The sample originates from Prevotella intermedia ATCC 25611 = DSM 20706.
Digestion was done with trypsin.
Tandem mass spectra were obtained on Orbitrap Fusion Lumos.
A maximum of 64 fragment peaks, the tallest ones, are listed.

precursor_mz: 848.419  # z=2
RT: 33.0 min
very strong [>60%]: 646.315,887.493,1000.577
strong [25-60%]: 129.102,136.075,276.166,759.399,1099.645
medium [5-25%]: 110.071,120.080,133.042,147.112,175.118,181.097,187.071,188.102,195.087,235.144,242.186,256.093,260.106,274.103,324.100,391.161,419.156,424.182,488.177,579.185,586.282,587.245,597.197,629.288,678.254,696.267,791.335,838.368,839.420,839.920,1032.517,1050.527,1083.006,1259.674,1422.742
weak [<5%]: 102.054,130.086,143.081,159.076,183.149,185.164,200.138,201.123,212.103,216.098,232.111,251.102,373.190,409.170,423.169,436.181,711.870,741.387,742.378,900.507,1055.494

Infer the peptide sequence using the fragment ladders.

Precursor: m/z 848.419; charge: 2+; neutral mass: 1694.823 Da.

Start at 19.018 (water plus a proton) and follow the y series from the C-terminus:
y1 175.118: +156.100 = R
y2 276.166: +101.048 = T
y? 646.315: +370.149 = a gap of unknown composition
y? 759.399: +113.084 = L/I
y? 887.493: +128.094 = K
y? 1000.577: +113.084 = L/I
y? 1099.645: +99.068 = V
y? 1259.674: +160.029 = C(+57.02)
y? 1422.742: +163.068 = Y
MH+ minus the last y ion: 273.09 = a gap of unknown composition

b ions: N-terminus first, starting mass one proton (1.007):
b? 187.071: +186.064 = a gap, perhaps W, or A + D, or E + G
b? 274.103: +87.032 = S
b? 597.197: +323.094 = a gap, perhaps C(+57.02) + Y
b? 696.267: +99.070 = V
b? 1050.527: +354.260 = a gap of unknown composition

From these steps alone: (186.064 Da)SYC[+57.0215]VLKL(370.149 Da)TR. Mass does not tell L from I, so L stands for either.

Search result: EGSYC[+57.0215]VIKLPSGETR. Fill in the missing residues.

The gap of 186.064 is EG, calculated 186.064.
The gap of 370.149 is PSGE, calculated 370.149.
Peptide mass: 1694.830 Da (calculated).

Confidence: 99%
What each peak is: 646.315 -> y6; 887.493 -> y8; 1000.577 -> y9; 759.399 -> y7; 136.075 -> imm Y; 1099.645 -> y10; 276.166 -> y2; 1259.674 -> y11; 175.118 -> y1; 1050.527 -> b9; 629.288 -> y6-NH3; 839.920 -> p-H2O++ iso1; 419.156 -> b4-H2O; 579.185 -> b5-H2O; 274.103 -> b3; 256.093 -> b3-H2O; 678.254 -> b6-H2O; 260.106 -> int. C[+57.0215]V; 1032.517 -> b9-H2O; 242.186 -> int. IK; 324.100 -> int. YC[+57.0215]; 696.267 -> b6; 187.071 -> b2; 791.335 -> b7-H2O; 597.197 -> b5; 839.420 -> p-H2O++; 133.042 -> imm C(cam); 1422.742 -> y12; 373.190 -> int. C[+57.0215]VI; 711.870 -> y12++; 232.111 -> int. C[+57.0215]V-CO; 423.169 -> int. YC[+57.0215]V; 742.378 -> y7-NH3; 741.387 -> y7-H2O; 102.054 -> a1; 159.076 -> a2; 251.102 -> int. SY